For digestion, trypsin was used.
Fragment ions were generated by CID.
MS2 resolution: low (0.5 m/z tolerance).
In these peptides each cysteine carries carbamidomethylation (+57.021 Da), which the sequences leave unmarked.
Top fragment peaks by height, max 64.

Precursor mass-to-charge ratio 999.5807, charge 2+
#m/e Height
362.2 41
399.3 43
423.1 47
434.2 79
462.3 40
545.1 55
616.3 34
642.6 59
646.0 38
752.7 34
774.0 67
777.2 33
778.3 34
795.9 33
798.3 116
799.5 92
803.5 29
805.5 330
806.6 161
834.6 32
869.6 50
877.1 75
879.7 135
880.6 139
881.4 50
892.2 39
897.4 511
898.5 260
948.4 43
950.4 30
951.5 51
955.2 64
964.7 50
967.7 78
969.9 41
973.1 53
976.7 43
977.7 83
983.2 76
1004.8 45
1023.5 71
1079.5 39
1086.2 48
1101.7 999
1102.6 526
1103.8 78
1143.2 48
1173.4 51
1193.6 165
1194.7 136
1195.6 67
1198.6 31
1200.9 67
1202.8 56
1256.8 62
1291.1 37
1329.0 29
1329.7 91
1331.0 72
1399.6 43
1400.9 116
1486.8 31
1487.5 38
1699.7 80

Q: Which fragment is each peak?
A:
399.3 → y3
805.5 → y7
1101.7 → y10
774.0 → y14^2
798.3 → b8
897.4 → b9
1193.6 → b12
1486.8 → b15
434.2 → b5-18
806.6 → y7 M+1
898.5 → b9 M+1
1102.6 → y10 M+1
1194.7 → b12 M+1

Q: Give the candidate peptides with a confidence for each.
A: APPSVFAQVPQAPPVLVFK[+6.0201]
Est. probability: 99%